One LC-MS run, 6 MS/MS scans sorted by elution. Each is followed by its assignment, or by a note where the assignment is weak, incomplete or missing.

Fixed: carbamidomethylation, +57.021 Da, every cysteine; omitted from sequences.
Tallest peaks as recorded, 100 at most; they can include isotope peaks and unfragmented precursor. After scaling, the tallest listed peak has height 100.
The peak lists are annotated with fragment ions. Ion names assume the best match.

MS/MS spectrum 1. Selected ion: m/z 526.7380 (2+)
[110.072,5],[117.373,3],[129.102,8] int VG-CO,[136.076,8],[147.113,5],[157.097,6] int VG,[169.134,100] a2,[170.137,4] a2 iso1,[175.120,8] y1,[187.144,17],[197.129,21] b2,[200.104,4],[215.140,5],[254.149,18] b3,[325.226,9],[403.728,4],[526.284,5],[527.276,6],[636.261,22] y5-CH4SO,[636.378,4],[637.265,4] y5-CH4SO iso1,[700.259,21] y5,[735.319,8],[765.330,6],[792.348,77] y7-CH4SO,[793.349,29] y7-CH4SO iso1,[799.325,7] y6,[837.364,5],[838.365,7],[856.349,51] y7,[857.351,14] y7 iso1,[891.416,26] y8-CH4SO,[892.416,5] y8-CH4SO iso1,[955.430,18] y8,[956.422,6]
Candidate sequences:
1. PVGVCSM(+15.99)MR [low, 55%]
2. PVGVCSMM(+15.99)R [low, 45%]
Species: Homo sapiens

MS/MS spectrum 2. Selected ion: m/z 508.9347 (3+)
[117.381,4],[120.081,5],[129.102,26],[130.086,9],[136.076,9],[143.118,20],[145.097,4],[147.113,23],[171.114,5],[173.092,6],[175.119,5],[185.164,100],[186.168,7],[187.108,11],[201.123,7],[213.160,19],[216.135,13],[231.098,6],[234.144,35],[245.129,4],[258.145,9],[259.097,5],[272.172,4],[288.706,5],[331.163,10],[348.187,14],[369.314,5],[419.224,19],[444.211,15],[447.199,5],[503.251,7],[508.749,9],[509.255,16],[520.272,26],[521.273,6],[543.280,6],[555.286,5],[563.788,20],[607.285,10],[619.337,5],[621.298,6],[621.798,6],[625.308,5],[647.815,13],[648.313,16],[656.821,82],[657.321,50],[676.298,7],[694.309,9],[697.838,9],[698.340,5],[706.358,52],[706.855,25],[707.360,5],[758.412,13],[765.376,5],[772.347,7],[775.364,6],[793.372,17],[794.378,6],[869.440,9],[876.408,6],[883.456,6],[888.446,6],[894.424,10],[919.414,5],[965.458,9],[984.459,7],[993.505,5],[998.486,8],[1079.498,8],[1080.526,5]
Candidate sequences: no reliable match

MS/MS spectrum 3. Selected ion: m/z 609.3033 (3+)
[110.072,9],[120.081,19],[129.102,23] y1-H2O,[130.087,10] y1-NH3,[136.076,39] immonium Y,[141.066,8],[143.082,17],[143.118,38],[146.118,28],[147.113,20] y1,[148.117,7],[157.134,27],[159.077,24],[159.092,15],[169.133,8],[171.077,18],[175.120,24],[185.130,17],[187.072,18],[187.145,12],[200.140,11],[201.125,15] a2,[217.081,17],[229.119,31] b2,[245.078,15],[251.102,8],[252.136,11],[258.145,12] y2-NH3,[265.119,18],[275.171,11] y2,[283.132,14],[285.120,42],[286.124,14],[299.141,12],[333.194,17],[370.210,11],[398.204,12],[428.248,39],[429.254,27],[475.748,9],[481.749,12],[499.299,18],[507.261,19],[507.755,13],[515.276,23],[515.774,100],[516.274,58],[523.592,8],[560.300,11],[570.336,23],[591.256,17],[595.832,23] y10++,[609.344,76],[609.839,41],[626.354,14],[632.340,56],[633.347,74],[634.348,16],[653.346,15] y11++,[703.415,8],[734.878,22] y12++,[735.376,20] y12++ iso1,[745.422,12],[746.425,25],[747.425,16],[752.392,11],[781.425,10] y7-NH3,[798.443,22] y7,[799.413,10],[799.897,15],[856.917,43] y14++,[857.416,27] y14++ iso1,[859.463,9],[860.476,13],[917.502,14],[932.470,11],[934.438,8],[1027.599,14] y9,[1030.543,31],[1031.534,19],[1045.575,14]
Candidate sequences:
1. IDEYDYSK(+14.02)PIQGQQK [high, 85%]
Species: Homo sapiens

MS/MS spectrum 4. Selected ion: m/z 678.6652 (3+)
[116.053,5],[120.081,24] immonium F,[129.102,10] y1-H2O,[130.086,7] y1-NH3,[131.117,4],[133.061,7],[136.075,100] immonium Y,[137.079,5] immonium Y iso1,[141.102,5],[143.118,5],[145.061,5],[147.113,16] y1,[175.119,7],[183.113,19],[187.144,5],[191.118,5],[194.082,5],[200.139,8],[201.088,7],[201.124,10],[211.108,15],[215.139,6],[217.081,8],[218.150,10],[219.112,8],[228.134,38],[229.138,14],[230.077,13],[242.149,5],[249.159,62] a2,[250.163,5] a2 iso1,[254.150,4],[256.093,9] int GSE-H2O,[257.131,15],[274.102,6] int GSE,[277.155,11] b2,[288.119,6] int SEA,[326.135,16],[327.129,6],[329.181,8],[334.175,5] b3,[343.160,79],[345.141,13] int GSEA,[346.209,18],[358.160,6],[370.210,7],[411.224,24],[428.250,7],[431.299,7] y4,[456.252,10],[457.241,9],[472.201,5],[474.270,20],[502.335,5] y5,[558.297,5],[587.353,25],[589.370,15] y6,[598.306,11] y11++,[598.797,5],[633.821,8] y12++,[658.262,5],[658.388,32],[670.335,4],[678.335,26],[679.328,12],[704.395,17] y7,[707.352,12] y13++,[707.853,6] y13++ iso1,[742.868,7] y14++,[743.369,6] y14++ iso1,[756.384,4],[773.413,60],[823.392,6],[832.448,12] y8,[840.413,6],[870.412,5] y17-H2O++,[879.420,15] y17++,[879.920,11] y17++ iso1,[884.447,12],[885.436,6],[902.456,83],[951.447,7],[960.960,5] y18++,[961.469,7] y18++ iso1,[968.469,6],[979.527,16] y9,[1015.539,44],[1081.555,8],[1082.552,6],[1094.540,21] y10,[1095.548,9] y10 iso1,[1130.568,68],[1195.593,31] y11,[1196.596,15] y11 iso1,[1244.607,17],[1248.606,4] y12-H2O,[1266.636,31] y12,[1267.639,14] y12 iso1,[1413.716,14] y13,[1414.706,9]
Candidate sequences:
1. LYGSEAFATDFQDSAAAK(+14.02)K [high, 90%]
Species: Homo sapiens

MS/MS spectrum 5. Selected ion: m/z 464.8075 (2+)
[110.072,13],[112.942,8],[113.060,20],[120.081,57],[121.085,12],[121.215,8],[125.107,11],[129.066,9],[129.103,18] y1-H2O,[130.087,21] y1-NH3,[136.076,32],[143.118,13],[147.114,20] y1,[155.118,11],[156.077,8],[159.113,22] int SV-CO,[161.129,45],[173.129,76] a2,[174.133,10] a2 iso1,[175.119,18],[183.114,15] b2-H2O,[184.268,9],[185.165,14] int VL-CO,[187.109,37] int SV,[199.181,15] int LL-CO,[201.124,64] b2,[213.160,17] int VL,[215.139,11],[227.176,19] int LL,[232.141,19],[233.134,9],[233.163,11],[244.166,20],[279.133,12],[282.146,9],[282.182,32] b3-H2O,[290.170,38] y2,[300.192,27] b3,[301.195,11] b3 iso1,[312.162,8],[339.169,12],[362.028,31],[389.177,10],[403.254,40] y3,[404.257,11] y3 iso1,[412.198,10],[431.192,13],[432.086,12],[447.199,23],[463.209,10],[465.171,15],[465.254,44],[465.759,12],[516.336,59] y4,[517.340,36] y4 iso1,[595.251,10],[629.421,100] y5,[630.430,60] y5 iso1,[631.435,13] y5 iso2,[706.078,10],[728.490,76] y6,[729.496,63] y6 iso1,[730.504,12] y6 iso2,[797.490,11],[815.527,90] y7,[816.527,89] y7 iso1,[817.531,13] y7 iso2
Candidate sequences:
1. LSVLLLE(+14.02)K [high, 85%]
Species: Homo sapiens

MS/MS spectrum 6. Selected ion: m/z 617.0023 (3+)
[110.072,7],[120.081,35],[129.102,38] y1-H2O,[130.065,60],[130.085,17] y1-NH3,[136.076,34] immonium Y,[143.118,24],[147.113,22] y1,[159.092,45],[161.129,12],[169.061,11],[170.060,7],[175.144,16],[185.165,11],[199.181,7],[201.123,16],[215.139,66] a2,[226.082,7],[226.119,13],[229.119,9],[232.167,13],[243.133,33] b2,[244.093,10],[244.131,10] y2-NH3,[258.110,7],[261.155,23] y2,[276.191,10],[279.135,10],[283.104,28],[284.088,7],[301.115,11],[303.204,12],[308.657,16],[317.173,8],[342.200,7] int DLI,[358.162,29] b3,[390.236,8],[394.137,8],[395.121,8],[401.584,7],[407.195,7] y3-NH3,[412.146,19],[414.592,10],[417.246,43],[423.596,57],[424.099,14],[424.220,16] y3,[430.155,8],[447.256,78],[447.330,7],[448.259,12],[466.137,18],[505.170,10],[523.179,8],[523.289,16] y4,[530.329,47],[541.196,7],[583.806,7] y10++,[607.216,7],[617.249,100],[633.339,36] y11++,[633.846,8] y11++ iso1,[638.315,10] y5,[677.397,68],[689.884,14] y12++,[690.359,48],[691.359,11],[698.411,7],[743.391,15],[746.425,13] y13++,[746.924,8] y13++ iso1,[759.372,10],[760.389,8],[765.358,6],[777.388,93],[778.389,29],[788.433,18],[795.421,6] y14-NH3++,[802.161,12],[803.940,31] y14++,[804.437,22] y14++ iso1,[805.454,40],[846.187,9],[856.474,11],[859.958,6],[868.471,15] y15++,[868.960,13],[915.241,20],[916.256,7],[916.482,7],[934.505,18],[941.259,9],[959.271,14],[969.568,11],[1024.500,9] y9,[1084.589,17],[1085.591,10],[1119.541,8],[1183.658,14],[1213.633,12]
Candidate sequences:
1. LEDLIVK(+14.02)DGLTDVYNK [high, 85%]
Species: Homo sapiens

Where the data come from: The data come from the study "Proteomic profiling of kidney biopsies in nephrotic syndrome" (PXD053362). The sample comes from Homo sapiens. Experimental condition: material: laser-microdissected kidney biopsy tissue (FFPE); clinical group: idiopathic nephrotic syndrome. Digestion was done with trypsin. Fragmentation was carried out by HCD, with Orbitrap Exploris 480 as the instrument.